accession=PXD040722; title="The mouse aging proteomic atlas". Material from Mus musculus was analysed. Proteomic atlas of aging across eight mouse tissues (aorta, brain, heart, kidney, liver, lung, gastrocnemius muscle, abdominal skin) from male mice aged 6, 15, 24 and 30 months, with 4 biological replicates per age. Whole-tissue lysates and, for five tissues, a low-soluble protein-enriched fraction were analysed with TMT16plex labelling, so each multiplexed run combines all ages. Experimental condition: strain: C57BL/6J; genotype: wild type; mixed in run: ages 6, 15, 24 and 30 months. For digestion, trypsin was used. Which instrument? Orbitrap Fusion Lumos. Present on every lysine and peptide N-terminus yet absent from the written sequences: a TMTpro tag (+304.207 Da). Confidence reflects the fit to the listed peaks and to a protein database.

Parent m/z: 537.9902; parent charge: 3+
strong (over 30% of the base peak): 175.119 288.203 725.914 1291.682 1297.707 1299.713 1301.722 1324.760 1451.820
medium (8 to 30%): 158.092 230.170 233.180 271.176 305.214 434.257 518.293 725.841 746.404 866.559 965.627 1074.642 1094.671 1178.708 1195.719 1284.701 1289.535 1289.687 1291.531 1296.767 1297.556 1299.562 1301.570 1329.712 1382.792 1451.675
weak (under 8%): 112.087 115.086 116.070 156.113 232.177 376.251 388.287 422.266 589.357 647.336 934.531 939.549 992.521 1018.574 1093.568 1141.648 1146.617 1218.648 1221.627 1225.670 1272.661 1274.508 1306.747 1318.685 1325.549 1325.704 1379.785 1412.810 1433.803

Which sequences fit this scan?
EKVETELR
Certainty: confident
Alternative assignments: -

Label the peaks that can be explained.
112.09 imm(R-NH3) | 158.09 y1-NH3+ | 175.12 y1+ | 271.18 y2-NH3+ | 288.20 y2+ | 305.21 whole tag | 434.26 b1+ | 518.29 y4+ | 589.36 b5-H2O++ | 647.34 y5+ | 746.40 y6+ | 866.56 b2+ | 965.63 b3+ | 1094.67 b4+ | 1178.71 y7+ | 1195.72 b5+ | 1296.77 a6+ | 1306.75 b6-H2O+ | 1324.76 b6+

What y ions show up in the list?
y1, y2, y4, y5, y6 and y7.

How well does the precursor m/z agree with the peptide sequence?
m/z (calc) = 537.9902; error = -0.1 ppm.

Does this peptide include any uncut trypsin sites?
Missed cleavages: 1; C-terminal to K2.

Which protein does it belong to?
14-3-3 protein sigma (Sfn, O70456), residues 86 to 93.